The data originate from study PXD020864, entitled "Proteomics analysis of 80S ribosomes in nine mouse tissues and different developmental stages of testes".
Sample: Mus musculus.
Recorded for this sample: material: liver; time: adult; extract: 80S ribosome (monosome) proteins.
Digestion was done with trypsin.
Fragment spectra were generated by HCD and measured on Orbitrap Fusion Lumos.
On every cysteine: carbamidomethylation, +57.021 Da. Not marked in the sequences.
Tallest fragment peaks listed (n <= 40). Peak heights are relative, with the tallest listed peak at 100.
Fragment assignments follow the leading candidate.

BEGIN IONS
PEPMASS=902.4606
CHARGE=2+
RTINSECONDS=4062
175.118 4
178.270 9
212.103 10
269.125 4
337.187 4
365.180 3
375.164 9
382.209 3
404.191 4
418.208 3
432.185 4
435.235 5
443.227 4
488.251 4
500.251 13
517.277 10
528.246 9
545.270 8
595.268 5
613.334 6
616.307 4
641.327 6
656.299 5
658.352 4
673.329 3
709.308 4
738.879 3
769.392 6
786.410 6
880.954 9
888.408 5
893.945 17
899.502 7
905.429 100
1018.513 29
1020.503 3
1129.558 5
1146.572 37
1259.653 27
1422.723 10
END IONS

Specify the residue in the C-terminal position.
Arginine [R].

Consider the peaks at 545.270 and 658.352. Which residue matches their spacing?
The gap equals 113.082 and corresponds to leucine or isoleucine (L/I), which has a residue mass of 113.084.

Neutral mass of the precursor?
1802.907 Da, obtained as 2 × (m/z − 1.00728).

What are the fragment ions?
175.118 [y1 +R]; 435.235 [y3 +PY]; 595.268 [y4 +C]; 709.308 [y5 +N]; 905.429 [y7 +PV]; 1018.513 [y8 +I]; 1146.572 [y9 +Q]; 1259.653 [y10 +L]; 1422.723 [y11 +Y]; 382.209 [b4]; 545.270 [b5 +Y]; 658.352 [b6 +L]; 786.410 [b7 +Q]; 899.502 [b8 +I]; 418.208 [y3-NH3]; 888.408 [y7-NH3]; 1129.558 [y9-NH3]; 365.180 [b4-NH3]; 528.246 [b5-NH3]; 641.327 [b6-NH3]; 769.392 [b7-NH3]; 517.277 [a5]; 893.945 [precursor-NH3(2+)]; 212.103 [int. PN]; 269.125 [int. GPN]; 375.164 [int. PNY]; 432.185 [int. GPNY]; 488.251 [int. PNYL]; 616.307 [int. PNYLQ]

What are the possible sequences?
LGPNYLQIPVNCPYR
Conf.: very high, 99%